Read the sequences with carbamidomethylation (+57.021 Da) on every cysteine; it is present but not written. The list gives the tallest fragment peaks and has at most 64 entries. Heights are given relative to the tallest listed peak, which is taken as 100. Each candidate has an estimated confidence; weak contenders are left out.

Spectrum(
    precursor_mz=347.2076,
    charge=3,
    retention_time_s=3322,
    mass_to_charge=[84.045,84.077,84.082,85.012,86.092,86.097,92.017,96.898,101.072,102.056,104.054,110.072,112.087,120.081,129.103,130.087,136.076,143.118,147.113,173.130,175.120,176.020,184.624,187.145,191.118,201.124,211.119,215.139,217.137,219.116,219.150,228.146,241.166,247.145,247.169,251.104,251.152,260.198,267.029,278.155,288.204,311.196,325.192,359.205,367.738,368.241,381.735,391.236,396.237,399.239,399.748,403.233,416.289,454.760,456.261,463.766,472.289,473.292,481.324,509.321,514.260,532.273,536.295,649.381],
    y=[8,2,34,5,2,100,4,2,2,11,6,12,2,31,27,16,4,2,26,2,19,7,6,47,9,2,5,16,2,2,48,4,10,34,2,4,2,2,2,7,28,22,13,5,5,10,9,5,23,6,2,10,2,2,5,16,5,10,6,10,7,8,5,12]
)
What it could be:
- LERLHLMK (99%)
Modified residues: none | Calculated monoisotopic mass: 1038.6008 Da | Mass error: +0.1 ppm | Intensity explained: 45% | Bond coverage: 5 of 7 | From protein: Sideroflexin-2 (Sfxn2, Q925N2) | Protein positions: 250-257 | Observed mass: 1038.601 Da | Order taken from the database: E2-R3, L4-H5
Matched peaks:
84.045	immonium E-18
84.082	immonium K-17
86.097	immonium L/I
102.056	immonium E
104.054	immonium M
110.072	immonium H
112.087	immonium R-17
129.103	y1-18
130.087	y1-17
147.113	y1
191.118	b3-18^2+
215.139	a2
278.155	y2
325.192	b5^2+
381.735	b6^2+
391.236	y3
399.239	b3
454.760	y7-18^2+
463.766	y7^2+
536.295	ERLH internal
649.381	b5
Further peaks fit a co-eluting peptide: ARPALEDLR (3+, m/z 347.53): y1 175.120, b2 228.146, y2 288.204, b4 396.237, y3 403.233, b5 509.321, y4 532.273

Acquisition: Sample: Mus musculus. Recorded for this sample: material: primary hepatocytes; genotype: liver-specific Cluh knockout. Digest: trypsin. MS2 spectra: HCD, acquired on Q Exactive.